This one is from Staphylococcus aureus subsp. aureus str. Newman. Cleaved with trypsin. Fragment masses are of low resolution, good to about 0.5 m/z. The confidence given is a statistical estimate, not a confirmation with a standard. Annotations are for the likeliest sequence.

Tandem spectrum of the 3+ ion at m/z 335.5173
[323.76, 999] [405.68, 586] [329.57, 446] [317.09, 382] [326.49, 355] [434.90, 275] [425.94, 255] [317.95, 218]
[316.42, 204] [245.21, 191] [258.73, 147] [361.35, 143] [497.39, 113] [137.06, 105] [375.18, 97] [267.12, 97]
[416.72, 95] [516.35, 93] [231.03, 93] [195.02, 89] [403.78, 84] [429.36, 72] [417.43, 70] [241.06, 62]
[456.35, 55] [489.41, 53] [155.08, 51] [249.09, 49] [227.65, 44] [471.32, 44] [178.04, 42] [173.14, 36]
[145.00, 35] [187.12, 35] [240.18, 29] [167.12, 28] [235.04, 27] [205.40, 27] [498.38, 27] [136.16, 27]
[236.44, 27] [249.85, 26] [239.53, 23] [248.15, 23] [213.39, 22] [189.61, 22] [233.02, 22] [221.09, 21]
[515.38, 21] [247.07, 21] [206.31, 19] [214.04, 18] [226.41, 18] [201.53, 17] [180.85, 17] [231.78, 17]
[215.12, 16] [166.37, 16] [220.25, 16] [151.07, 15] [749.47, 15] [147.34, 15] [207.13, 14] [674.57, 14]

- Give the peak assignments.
  - 155.08: y1
- 516.35: y4
- 258.73: y4²⁺
- 405.68: y6²⁺
- 195.02: b2
- 361.35: b3
- 489.41: b4
- 245.21: b4²⁺
- 749.47: b6
- 375.18: b6²⁺
- 425.94: b7²⁺
- 137.06: y1-H2O
- 471.32: b4-H2O
- 416.72: b7-H2O²⁺
- 167.12: a2
- 329.57: prec-H2O³⁺
- 136.16: Y immonium

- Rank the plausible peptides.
  GHR[Label:13C(6)15N(4)]QPYTK[Label:13C(6)15N(2)] - 0.90